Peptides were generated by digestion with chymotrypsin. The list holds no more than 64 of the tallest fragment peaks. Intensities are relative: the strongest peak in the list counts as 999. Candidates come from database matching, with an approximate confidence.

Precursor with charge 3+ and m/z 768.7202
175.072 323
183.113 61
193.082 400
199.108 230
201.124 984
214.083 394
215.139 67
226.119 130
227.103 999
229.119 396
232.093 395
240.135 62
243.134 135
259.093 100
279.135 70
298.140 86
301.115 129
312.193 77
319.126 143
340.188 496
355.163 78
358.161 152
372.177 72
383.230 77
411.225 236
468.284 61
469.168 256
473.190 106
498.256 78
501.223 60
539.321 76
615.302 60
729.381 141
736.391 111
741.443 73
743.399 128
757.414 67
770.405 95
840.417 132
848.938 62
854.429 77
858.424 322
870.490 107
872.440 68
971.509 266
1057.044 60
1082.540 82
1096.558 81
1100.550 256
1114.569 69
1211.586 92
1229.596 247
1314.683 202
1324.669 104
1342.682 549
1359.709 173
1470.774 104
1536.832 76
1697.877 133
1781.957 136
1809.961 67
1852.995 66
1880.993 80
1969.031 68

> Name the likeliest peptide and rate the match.
DLEDKKEIEELKPEIASSGSS
Certainty: very high, 99%

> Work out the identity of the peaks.
internal-PE (227.103), a2 (201.124), b11 (1342.682), internal-PEI (340.188), y2 (193.082), b2 (229.119), y3-H2O (232.093), y2-H2O (175.072), b7 (858.424), b8 (971.509), b9 (1100.550), b10 (1229.596), internal-PEIA (411.225), internal-PE-CO (199.108), a11 (1314.683), b3 (358.161), y4-H2O (319.126), b6 (729.381), a15 (1781.957), internal-LE (243.134), b7-H2O (840.417), b4 (473.190), b12 (1470.774), b11-H2O (1324.669), internal-EE (259.093), b10-H2O (1211.586), b9-H2O (1082.540), b16 (1880.993), internal-PEIAS (498.256), internal-EIE (372.177), b15 (1809.961), internal-LE-CO (215.139), a16 (1852.995), b14^2+ (848.938), internal-ELKP (468.284), internal-EIEE (501.223), b10^2+ (615.302)